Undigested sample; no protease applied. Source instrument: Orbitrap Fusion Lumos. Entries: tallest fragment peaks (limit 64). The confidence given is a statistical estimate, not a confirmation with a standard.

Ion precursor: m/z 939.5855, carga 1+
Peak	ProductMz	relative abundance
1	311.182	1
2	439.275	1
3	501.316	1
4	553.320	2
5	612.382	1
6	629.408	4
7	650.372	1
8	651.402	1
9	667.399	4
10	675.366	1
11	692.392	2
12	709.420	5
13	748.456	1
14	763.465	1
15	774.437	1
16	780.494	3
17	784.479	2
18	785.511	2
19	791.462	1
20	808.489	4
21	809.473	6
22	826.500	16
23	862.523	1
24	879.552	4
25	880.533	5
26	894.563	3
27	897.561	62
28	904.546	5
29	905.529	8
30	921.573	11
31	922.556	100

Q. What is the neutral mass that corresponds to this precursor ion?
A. Neutral mass: 938.578 Da; formula: (m/z − 1.00728) × 1.

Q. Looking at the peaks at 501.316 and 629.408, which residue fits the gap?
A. The gap is 128.092, which matches lysine (K), residue mass 128.095.

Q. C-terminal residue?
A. Leucine or isoleucine, L/I.

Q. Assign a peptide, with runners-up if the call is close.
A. {"GPRKGGRVI": 0.99}

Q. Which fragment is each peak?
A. 501.32 -> y5+; 629.41 -> y6+; 785.51 -> y7+; 311.18 -> b3+; 439.28 -> b4+; 553.32 -> b6+; 709.42 -> b7+; 808.49 -> b8+; 612.38 -> y6-NH3+; 692.39 -> b7-NH3+; 791.46 -> b8-NH3+; 780.49 -> a8+; 921.57 -> p-H2O+; 922.56 -> p-NH3+

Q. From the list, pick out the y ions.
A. y5, y6 and y7.

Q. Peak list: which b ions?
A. b3, b4, b6, b7 and b8.

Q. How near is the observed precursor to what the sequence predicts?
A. The calculated m/z comes out at 939.5847, for an error of +0.9 ppm.

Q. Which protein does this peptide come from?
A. Leydig cell tumor 10 kDa protein homolog (C19orf53, Q9UNZ5), residues 28 to 36.